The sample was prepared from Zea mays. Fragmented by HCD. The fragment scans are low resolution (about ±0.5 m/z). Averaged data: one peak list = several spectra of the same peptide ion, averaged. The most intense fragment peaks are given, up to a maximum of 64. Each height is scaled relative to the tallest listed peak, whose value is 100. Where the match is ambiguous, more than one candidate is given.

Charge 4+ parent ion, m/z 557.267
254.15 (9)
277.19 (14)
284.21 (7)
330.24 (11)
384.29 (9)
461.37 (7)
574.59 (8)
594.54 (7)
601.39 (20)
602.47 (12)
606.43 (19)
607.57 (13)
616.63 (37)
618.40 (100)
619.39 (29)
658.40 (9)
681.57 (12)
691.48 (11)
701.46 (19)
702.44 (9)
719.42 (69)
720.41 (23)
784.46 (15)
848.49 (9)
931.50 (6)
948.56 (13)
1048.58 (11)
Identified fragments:
618.40: y6
719.42: y7
691.48: b6
948.56: b8
616.63: b11^2
594.54: b16^3
601.39: y6-NH3
701.46: y7-H2O
848.49: y8-H2O
574.59: b5-H2O
931.50: b8-NH3
619.39: y6 13C
702.44: y7-H2O 13C
720.41: y7 13C
First choice: DHNKPVQEVLAEM[Oxidation]TN[Deamidated]GGVDR
Match confidence: probable, 85%
Close rivals: none
Chemical formula: C91H148N28O35S; Theoretical neutral mass: 2225.0383 Da; Bond coverage: 6 of 19; Order taken from the database: D1-V6, Q7-E8, V9-A11, E12-M13, N15-G16, G17-R20